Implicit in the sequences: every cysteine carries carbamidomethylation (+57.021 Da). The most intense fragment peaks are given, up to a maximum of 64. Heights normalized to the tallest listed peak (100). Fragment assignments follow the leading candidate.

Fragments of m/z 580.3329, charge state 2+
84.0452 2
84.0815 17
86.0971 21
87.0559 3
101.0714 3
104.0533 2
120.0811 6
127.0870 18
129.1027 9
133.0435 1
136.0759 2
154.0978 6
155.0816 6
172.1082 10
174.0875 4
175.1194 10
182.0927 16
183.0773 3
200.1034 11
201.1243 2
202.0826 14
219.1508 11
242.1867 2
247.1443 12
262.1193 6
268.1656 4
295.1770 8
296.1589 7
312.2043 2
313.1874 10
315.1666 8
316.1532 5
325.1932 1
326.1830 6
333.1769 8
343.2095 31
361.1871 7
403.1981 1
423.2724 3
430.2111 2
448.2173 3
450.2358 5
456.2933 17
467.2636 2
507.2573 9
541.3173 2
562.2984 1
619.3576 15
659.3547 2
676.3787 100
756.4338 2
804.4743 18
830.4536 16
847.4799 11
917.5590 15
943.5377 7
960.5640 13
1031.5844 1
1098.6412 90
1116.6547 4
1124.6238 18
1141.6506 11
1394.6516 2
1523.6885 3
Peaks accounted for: 84.05: imm. Q-NH3 | 86.10: imm. L/I | 101.07: a1 | 136.08: imm. Y | 172.11: a2 | 175.12: y1 | 182.09: b2-H2O | 183.08: b2-NH3 | 200.10: b2 | 295.18: b3-H2O | 296.16: b3-NH3 | 313.19: b3 | 326.18: y3-NH3 | 343.21: y3 | 456.29: y4 | 467.26: b4-NH3 | 619.36: y5 | 659.35: y6-NH3 | 676.38: y6 | 830.45: y7-NH3 | 847.48: y7 | 943.54: y8-NH3 | 960.56: y8
Proposed peptides:
* QALK[Carbamyl]GYLPAR (prob. 0.90)
Modified residues: carbamylation on K4; Chemical formula: C52H86N16O14; Share of listed intensity explained: 48%; Cleavages seen: 7 of 9; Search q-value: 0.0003; Neutral mass: 1158.651 Da

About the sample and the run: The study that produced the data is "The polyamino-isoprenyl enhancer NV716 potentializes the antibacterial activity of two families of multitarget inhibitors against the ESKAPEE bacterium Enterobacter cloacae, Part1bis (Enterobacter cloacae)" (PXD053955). Sample species: Enterobacter cloacae. Experimental condition: strain: ATCC 23355; material: cell lysate; extract: streptavidin enrichment of click-labelled proteins. Proteins were subjected to digestion with trypsin. Instrument = Q Exactive Plus. Where isotope peaks gave a fragment's charge, it was converted to its singly charged m/z.